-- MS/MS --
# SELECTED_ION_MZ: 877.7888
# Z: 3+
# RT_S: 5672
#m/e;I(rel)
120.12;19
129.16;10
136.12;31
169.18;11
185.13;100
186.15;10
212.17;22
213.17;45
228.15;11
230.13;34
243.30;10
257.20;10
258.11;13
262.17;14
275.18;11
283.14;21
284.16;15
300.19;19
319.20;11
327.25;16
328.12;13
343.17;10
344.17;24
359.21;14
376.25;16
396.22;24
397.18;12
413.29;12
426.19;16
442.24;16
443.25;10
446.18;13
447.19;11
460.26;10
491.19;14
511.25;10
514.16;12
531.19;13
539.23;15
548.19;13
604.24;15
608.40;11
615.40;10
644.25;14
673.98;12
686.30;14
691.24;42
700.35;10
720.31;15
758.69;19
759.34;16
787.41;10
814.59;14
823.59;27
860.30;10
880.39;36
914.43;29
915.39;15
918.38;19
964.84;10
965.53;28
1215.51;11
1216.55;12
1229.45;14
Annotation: 275.18 is y2 +QK; 376.25 is y3 +T; 548.19 is y5 +TA; 720.31 is y7 +AT; 914.43 is y8 +H[+57.0215]; 1215.51 is y11 +TTV; 608.40 is y11²⁺; 673.98 is y12²⁺ +M; 823.59 is y15²⁺ +EGL; 880.39 is y16²⁺ +I; 213.17 is b2 +VI; 327.25 is b3 +N; 442.24 is b4 +D; 129.16 is y1-H2O; 257.20 is y2-H2O; 258.11 is y2-NH3; 359.21 is y3-NH3; 814.59 is y15-H2O²⁺; 539.23 is b5-NH3; 686.30 is b6-NH3; 185.13 is a2; 759.34 is b14²⁺ or y14²⁺; 120.12 is Imm-F; 915.39 is y8 isotope
Peptide: VINDNFGIIEGLMTTVH[+57.0215]ATTATQK (prob. 0.90)
PTMs: carbamidomethylation on H17
Calculated mass: 2630.3374 Da
Error: +2.7 ppm
Share of listed intensity explained: 44%
Order taken from the database: V1-I2, N5-I8, E10-L12, T14-V16, A18-T19, T20-A21, Q23-K24

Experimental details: The biological material was derived from Salmonella phage SPN3US. Sample details: material: cells; medium: M9CA medium with glucose. The digestion used trypsin. The experiment used Orbitrap Fusion Lumos as its mass spectrometer. Fragments were measured at unit resolution, so match them within 0.5 m/z.